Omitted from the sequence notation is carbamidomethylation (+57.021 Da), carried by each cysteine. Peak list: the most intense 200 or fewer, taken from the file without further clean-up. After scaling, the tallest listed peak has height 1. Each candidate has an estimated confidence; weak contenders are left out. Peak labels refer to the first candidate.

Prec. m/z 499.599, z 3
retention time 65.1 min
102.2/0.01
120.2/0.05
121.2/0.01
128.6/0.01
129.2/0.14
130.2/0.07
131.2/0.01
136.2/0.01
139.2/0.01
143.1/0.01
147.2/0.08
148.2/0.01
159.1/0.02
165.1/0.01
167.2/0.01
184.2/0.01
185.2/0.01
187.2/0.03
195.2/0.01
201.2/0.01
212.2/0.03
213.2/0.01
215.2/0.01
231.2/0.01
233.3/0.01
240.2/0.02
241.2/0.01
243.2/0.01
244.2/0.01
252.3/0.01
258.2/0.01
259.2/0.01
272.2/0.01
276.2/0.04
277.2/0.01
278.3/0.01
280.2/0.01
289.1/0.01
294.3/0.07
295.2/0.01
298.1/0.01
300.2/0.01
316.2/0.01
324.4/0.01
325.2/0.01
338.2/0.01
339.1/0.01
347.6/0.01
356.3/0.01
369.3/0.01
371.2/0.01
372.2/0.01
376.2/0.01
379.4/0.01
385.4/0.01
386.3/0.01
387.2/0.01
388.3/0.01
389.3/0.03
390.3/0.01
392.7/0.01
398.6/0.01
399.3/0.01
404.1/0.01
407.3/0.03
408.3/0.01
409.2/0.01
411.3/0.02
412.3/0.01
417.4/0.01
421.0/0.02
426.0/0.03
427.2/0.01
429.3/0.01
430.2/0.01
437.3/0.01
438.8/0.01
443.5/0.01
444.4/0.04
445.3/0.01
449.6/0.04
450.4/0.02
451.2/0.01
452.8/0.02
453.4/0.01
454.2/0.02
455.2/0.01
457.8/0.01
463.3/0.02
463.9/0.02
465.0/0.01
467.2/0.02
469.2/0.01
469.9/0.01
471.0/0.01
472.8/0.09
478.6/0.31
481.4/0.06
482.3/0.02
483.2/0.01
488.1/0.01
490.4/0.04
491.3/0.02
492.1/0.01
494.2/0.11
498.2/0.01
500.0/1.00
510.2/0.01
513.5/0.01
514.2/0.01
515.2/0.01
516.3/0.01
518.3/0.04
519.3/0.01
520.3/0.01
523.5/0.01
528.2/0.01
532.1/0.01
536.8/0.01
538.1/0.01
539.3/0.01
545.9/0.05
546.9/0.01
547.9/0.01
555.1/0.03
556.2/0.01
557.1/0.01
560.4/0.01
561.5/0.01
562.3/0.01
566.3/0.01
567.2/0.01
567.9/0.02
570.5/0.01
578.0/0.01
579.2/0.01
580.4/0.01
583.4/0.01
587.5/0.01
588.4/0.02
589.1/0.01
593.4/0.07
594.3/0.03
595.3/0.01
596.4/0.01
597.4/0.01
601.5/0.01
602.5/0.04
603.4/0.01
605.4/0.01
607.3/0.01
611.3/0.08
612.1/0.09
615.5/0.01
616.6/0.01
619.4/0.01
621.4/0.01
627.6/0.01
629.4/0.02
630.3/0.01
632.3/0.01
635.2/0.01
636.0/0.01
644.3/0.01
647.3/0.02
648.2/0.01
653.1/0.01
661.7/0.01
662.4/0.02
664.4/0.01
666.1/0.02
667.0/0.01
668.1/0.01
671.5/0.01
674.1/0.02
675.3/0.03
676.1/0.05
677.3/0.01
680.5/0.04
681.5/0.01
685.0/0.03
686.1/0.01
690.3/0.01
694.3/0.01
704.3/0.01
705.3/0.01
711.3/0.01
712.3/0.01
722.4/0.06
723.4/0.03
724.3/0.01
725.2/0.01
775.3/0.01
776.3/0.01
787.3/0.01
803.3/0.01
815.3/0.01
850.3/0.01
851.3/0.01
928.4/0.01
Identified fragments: 120.2 [imm. F], 129.2 [y1-H2O], 147.2 [y1], 159.1 [imm. W], 276.2 [b2], 294.3 [y2], 389.3 [b3], 390.3 [b3 iso1], 407.3 [y3], 408.3 [y3 iso1], 426.0 [y6^2], 481.4 [y7-H2O^2], 490.4 [y7^2], 518.3 [b4], 519.3 [b4 iso1], 555.1 [y8^2], 593.4 [y4], 594.3 [y4 iso1], 611.3 [y9^2], 675.3 [y10^2], 676.1 [b10^2], 722.4 [y5], 723.4 [y5 iso1]
Likeliest peptide: M[+15.9949]KLEEKEWLFK (prob. 99%)
Share of listed intensity explained: 23%
Measured neutral mass: 1495.775 Da

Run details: The protease here was trypsin. Fragmentation was carried out by HCD. Expect fragment mass errors of up to 0.5 m/z.